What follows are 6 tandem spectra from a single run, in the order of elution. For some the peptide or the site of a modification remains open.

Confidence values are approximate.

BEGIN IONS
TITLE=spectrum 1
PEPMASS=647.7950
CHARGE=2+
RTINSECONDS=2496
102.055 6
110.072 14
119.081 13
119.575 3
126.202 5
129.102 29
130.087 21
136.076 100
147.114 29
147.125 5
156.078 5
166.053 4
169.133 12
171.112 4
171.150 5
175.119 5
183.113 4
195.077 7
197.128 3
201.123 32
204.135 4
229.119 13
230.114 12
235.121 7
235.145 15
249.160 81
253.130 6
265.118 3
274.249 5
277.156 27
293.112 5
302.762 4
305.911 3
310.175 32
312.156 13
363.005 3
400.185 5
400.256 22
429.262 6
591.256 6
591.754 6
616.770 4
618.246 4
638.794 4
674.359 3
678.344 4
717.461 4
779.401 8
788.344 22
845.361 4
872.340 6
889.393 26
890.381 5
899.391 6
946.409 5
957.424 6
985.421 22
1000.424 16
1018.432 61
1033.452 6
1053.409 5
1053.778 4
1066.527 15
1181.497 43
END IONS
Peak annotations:
* 102.055 = imm E
* 129.102 = y1-H2O
* 130.087 = y1-NH3
* 136.076 = imm Y
* 147.114 = y1
* 249.160 = a2
* 265.118 = int(YE-CO)
* 277.156 = b2
* 293.112 = int(YE)
* 310.175 = y2
* 591.256 = y9 2+
* 591.754 = y9 2+ isotope
* 638.794 = precursor-H2O 2+
* 788.344 = y6
* 889.393 = y7
* 957.424 = a8
* 985.421 = b8
* 1000.424 = y8-H2O
* 1018.432 = y8
* 1181.497 = y9
Likeliest peptide: IYETPETEYK with a sodium ion in place of a proton (+21.982 Da); the site is not settled - 0.90
Precursor neutral mass: 1293.575 Da

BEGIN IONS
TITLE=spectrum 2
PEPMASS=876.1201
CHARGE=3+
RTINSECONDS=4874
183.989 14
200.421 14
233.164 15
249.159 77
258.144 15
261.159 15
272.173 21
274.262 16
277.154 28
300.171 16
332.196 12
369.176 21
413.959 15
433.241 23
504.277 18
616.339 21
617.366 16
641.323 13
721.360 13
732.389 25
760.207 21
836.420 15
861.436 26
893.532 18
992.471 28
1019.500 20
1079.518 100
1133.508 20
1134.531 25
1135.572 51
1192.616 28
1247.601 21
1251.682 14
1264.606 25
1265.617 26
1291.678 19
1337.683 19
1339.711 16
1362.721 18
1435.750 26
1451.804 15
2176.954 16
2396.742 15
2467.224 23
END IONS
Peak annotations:
* 249.159 = a2
* 258.144 = y2-NH3
* 277.154 = b2
* 332.196 = y3
* 433.241 = y4
* 504.277 = y5
* 617.366 = y6
* 732.389 = y7
* 861.436 = y8
* 992.471 = y9
* 1079.518 = y10
* 1192.616 = b9
* 1291.678 = b10
* 1362.721 = b11
Likeliest peptide: LYLYNLHQFVAALSMEDLATGQK picked at isotope +1 - 0.99
Monoisotopic mass: 2624.3309 Da
Precursor neutral mass: 2625.338 Da (M+1 peak)

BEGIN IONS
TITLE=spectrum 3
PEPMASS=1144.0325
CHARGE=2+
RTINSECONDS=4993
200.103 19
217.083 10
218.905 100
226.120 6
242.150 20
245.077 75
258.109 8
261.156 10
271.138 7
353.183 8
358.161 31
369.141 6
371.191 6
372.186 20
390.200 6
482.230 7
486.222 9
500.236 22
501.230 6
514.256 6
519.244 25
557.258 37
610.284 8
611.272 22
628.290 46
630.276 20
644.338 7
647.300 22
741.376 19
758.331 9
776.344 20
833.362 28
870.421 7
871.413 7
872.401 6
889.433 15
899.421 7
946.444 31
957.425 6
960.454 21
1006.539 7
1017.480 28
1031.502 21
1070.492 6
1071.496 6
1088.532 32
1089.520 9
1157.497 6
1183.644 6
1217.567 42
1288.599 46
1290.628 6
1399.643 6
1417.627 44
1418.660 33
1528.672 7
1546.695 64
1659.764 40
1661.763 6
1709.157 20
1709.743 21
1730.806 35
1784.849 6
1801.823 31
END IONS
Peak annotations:
* 200.103 = int(QA)
* 217.083 = a2
* 242.150 = int(LQ)
* 245.077 = b2
* 258.109 = int(AE(cam))
* 261.156 = y2
* 271.138 = int(QAA)
* 353.183 = int(ELQ-H2O)
* 358.161 = b3
* 371.191 = int(ELQ)
* 372.186 = y3-H2O
* 390.200 = y3
* 486.222 = b4
* 500.236 = int(LEQE)
* 501.230 = y4-H2O
* 519.244 = y4
* 557.258 = b5
* 610.284 = b6-H2O
* 611.272 = b6-NH3
* 628.290 = b6
* 630.276 = y5-NH3
* 647.300 = y5
* 741.376 = b7
* 758.331 = y6-H2O
* 776.344 = y6
* 870.421 = b8
* 871.413 = y7-H2O
* 872.401 = y7-NH3
* 889.433 = y7
* 960.454 = y8
* 1031.502 = y9
* 1070.492 = b10
* 1071.496 = b10 isotope
* 1217.567 = y10
* 1288.599 = y11
* 1399.643 = y12-H2O
* 1417.627 = y12
* 1528.672 = y13-H2O
* 1546.695 = y13
* 1659.764 = y14
* 1730.806 = y15
* 1784.849 = y16-NH3
* 1801.823 = y16
Likeliest peptide: DELQAALEEAE(cam)AALEQEENK - 0.60 or DELQAALEEAEAALE(cam)QEENK - 0.05
Positional isomers that this scan does not fully resolve.
Precursor neutral mass: 2286.050 Da

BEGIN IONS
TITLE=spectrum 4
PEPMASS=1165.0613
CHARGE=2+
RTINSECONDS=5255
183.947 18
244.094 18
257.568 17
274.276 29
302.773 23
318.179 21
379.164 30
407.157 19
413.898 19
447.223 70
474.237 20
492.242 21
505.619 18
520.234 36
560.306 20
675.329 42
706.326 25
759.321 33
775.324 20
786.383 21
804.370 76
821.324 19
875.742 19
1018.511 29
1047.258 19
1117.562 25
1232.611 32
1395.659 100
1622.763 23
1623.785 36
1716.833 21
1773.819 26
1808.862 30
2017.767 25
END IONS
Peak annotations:
* 244.094 = b3
* 318.179 = y3
* 379.164 = a4
* 407.157 = b4
* 447.223 = y4
* 520.234 = b5
* 560.306 = y5
* 675.329 = y6
* 706.326 = b6
* 804.370 = y7
* 1018.511 = y9
* 1117.562 = y10
* 1232.611 = y11
* 1395.659 = y12
* 1622.763 = y14
* 1808.862 = y15
Likeliest peptide: AGDYLWNLYDVTIEDIENGK picked at isotope +1 - 0.95
Monoisotopic mass: 2327.0958 Da
Precursor neutral mass: 2328.108 Da (M+1 peak)

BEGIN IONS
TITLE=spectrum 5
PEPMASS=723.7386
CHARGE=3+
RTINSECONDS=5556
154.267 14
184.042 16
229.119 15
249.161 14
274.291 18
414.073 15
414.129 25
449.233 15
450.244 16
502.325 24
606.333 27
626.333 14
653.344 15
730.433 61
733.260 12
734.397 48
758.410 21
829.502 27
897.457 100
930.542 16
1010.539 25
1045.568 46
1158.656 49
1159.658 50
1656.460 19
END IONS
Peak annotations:
* 229.119 = int(LD)
* 449.233 = b8 2+
* 450.244 = b4
* 502.325 = y4
* 606.333 = b6
* 730.433 = y6
* 734.397 = b7
* 829.502 = y7
* 897.457 = b8
* 930.542 = y8
* 1010.539 = b9
* 1045.568 = y9
* 1158.656 = y10
* 1159.658 = y10 isotope
Likeliest peptide: IQHAGVQYILDTVVEELLK picked at isotope +1 - 0.99
Monoisotopic mass: 2167.1889 Da
Precursor neutral mass: 2168.194 Da (M+1 peak)

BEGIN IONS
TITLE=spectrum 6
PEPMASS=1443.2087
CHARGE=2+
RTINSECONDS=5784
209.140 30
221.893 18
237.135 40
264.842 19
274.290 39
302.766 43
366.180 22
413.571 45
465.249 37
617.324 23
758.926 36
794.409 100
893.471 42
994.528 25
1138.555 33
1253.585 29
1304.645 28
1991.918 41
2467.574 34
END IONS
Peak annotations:
* 209.140 = a2
* 237.135 = b2
* 366.180 = b3
* 465.249 = b4
* 794.409 = b7
* 893.471 = b8
* 994.528 = b9
* 1138.555 = y10
* 1253.585 = y11
* 1304.645 = b11
* 1991.918 = y17
Likeliest peptide: HVEVSELVTYFDLVDFDVTNMLNGK picked at isotope +1 - 0.90
Monoisotopic mass: 2883.4001 Da
Precursor neutral mass: 2884.403 Da (M+1 peak)

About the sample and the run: Organism(s): Drosophila melanogaster. Sample conditions: material: flight muscle. The sample was digested using trypsin. Spectra from Q Exactive HF, fragmentation method HCD.